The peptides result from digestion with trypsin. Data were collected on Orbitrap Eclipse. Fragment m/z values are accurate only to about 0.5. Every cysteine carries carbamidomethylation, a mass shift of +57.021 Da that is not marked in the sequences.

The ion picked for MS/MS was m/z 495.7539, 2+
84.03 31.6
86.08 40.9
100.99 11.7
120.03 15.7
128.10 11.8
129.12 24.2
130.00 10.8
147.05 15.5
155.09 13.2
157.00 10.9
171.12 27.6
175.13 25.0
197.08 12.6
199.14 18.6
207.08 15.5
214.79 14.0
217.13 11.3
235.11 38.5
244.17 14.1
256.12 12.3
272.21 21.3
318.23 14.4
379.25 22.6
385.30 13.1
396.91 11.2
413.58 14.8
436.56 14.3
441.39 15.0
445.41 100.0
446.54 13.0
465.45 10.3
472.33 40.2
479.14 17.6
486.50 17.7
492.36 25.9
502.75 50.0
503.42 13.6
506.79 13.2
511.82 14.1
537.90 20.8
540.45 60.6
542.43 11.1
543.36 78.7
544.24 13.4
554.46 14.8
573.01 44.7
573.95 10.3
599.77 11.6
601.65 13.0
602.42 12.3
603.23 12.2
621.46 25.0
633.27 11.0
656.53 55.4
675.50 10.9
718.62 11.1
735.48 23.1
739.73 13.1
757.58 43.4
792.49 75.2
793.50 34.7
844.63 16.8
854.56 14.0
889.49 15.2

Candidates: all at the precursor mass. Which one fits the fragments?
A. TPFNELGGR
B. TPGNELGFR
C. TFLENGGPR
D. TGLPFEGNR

Option B: TPGNELGFR.

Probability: 0.99
Labelled peaks: 86.08 -> imm(L/I), 120.03 -> imm(F), 171.12 -> a2, 175.13 -> y1, 199.14 -> b2, 256.12 -> b3, 379.25 -> y3, 396.91 -> y7 2+, 445.41 -> y8 2+, 492.36 -> y4, 621.46 -> y5, 735.48 -> y6, 792.49 -> y7, 793.50 -> y7 isotope, 889.49 -> y8